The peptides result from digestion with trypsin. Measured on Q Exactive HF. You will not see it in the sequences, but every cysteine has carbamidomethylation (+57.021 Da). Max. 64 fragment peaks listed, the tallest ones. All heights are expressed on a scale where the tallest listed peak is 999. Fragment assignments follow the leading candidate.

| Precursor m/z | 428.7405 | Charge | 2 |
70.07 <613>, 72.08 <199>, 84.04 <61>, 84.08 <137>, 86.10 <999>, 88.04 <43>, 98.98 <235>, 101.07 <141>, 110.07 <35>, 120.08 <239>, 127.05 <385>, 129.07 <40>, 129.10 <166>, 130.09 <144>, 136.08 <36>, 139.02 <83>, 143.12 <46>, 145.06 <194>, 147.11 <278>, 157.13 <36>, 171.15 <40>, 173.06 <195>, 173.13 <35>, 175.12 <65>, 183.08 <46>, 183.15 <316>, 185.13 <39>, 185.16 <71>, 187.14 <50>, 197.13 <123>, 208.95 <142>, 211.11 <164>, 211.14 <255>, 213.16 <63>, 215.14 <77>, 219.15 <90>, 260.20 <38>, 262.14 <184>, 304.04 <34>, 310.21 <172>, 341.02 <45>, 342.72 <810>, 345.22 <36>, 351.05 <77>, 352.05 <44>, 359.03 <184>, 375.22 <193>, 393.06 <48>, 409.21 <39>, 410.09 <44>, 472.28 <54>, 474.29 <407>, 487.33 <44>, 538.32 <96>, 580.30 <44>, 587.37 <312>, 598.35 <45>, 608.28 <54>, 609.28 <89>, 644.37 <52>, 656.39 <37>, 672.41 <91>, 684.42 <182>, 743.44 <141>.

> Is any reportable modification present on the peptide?
No, nothing to report.

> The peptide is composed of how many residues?
Residue count: 8.

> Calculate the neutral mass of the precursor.
It is 855.466 Da, since (m/z − 1.00728) × 2 gives that value.

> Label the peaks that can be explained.
y1 +K at 147.11, y2 +D at 262.14, y3 +L at 375.22, y4 +V at 474.29, y5 +L at 587.37, y6 +P at 684.42, y6²⁺ at 342.72, b2 +GD at 173.06, y1-H2O at 129.10, y1-NH3 at 130.09, a2 at 145.06, int PL-CO at 183.15, int LV-CO at 185.16, int PL at 211.14, int LV at 213.16, int PLV at 310.21, int PLVLD at 538.32, Imm-P at 70.07, Imm-V at 72.08, Imm-K-NH3 at 84.08, Imm-L/I at 86.10, Imm-D at 88.04

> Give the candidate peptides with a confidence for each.
GDPLVLDK (confidence 99%)